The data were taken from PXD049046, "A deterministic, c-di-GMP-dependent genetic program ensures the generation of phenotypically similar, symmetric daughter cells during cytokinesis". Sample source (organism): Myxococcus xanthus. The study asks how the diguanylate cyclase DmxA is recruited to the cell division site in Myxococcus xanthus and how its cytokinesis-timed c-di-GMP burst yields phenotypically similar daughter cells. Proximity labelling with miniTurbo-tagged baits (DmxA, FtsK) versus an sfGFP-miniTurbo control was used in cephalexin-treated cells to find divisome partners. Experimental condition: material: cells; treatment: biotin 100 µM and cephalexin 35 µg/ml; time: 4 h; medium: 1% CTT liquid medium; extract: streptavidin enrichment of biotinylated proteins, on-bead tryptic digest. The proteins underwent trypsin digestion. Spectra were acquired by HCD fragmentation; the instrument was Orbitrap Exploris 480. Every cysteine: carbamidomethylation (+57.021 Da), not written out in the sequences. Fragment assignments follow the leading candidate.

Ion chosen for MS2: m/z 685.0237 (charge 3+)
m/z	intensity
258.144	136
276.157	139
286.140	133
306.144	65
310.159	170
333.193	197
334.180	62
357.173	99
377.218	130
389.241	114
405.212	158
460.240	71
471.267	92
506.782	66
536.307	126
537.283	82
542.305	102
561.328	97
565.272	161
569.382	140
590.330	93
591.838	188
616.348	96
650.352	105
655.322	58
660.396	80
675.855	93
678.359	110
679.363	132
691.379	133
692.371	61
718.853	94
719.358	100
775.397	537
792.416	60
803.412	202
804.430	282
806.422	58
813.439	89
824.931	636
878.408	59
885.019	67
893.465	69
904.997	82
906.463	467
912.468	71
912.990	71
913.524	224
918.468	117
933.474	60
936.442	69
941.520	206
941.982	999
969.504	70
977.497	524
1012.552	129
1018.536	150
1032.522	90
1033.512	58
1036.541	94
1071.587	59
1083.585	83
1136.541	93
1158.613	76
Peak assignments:
y2 +EK	276.157
y3 +L	389.241
y4 +F	536.307
y6 +QQ	792.416
y7 +T	893.465
y11(2+)	718.853
y12(2+) +L	775.397
y13(2+) +V	824.931
y14(2+) +Y	906.463
y15(2+) +A	941.982
y16(2+) +A	977.497
b4	405.212
y2-18	258.144
y15-17(2+)	933.474
a4	377.218
internal AAY	306.144
y11(2+) M+1	719.358
Proposed peptide: VAAYVLEREETQQFLEK, 0.99
Mods: none; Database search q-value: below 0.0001; Source protein: Nucleotide-binding protein MXAN_6564 (MXAN_6564, Q1CY37); Position in protein: 210-226; Organism: Myxococcus xanthus; Measured neutral mass: 2052.049 Da; Order not shown by the fragments: E7-E10, E16-K17
Looks chimeric with: ADVAAHITGTVWK [z=2] - b3 286.140, y2 333.193, b6 565.272, y5 590.330, b7 678.359, y6 691.379, y8 941.520, y9 1012.552, b11 1036.541